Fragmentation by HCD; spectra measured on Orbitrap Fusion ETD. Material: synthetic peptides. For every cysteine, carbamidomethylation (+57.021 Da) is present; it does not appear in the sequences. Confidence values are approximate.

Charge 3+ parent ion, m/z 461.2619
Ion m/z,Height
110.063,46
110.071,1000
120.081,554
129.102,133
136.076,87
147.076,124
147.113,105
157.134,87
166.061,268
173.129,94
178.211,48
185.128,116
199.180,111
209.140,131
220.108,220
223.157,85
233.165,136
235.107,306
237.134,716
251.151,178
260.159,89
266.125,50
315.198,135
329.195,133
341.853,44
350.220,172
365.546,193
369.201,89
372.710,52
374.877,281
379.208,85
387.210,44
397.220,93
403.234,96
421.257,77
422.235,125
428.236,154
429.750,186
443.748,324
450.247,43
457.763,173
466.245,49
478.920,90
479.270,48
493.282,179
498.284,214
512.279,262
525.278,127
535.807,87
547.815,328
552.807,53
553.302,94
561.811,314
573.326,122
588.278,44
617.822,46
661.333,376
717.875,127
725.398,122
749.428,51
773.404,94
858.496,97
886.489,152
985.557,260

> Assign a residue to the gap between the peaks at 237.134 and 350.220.
Taking the difference yields 113.086, in agreement with leucine or isoleucine (L/I), residue mass 113.084.

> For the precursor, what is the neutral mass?
In daltons, 1380.764, from (m/z − 1.00728) × 3.

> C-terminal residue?
G = glycine.

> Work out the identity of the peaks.
y(2) (147.08) | y(3) (260.16) | y(4) (397.22) | y(6) (525.28) | y(8) (725.40) | y(12)++ (573.33) | y(13)+++ (428.24) | b(2) (237.13) | b(3) (350.22) | b(6)++ (329.20) | b(7)++ (372.71) | b(9)++ (457.76) | b(10) (985.56) | b(10)++ (493.28) | b(11)++ (561.81) | y(4)-H2O (379.21) | b(2)-H2O++ (110.06) | b(11)-H2O++ (552.81) | a(2) (209.14) | internal-GAH (266.13) | internal-HLIG (421.26) | Imm-H (110.07)

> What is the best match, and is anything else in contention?
VHLIGHSLGAHLAG (confidence 0.99)